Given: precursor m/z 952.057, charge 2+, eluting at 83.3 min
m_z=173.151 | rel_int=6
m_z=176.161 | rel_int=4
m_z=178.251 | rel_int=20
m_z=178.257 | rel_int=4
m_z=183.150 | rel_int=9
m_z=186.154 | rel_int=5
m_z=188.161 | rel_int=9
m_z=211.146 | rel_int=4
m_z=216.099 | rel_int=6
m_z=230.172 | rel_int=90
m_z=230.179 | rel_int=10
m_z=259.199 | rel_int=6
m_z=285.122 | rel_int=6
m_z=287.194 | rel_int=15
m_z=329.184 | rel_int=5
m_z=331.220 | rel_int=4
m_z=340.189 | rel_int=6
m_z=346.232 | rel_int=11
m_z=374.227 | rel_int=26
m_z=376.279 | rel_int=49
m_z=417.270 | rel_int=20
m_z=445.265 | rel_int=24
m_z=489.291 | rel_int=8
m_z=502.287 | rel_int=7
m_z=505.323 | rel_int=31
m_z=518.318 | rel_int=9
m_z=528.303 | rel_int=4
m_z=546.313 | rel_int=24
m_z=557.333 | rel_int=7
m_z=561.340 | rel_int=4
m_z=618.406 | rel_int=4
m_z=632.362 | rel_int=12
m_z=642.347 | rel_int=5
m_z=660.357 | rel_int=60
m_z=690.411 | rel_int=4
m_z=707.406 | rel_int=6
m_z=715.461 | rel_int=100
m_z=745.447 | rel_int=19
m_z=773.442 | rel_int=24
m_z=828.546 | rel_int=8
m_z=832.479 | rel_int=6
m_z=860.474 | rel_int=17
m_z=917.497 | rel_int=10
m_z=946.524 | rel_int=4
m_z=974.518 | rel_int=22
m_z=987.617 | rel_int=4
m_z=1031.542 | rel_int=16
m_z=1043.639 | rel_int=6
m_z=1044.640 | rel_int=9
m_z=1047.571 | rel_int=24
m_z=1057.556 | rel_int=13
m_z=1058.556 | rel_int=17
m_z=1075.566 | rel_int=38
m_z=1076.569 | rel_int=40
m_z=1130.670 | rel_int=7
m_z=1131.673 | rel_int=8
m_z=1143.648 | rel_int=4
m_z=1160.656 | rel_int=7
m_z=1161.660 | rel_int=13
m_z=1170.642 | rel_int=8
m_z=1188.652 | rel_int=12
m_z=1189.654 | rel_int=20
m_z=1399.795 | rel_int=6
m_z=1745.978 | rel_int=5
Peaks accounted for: 376.279 -> y1 | 505.323 -> y2 | 618.406 -> y3 | 715.461 -> y4 | 828.546 -> y5 | 1043.639 -> y8 | 1130.670 -> y9 | 287.194 -> b1 | 374.227 -> b2 | 445.265 -> b3 | 546.313 -> b4 | 660.357 -> b5 | 773.442 -> b6 | 860.474 -> b7 | 917.497 -> b8 | 974.518 -> b9 | 1075.566 -> b10 | 1188.652 -> b11 | 528.303 -> b4-H2O | 642.347 -> b5-H2O | 1057.556 -> b10-H2O | 1170.642 -> b11-H2O | 259.199 -> a1 | 346.232 -> a2 | 417.270 -> a3 | 518.318 -> a4 | 632.362 -> a5 | 745.447 -> a6 | 832.479 -> a7 | 946.524 -> a9 | 1047.571 -> a10 | 1160.656 -> a11 | 183.150 -> IP-CO internal | 211.146 -> IP internal | 216.099 -> TN internal | 329.184 -> TNL internal | 340.189 -> PIE internal | 230.172 -> whole tag | 1058.556 -> b10-H2O isotope | 1076.569 -> b10 isotope | 1131.673 -> y9 isotope
Peptide call: (+229.16)-GSATNLSGGTIPIEK(+229.16) 0.99
Formula: C77[13C]8H145N19[15N]2O27 | Theoretical neutral mass: 1902.0828 Da | Explained intensity: 82% | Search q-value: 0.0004 | From protein: FAD linked oxidase domain protein (Dhaf_4518, B8FWM1) | Residues: 72-86 | Precursor neutral mass: 1902.099 Da | Residues the ladder does not order: none

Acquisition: The sample is from Desulfitobacterium hafniense DCB-2. Sample conditions: strain: DCB-2; material: cells; extract: OFF-Gel peptide fraction; fraction: 06. Proteolysis was carried out with trypsin. Acquired on Orbitrap Fusion Lumos with HCD.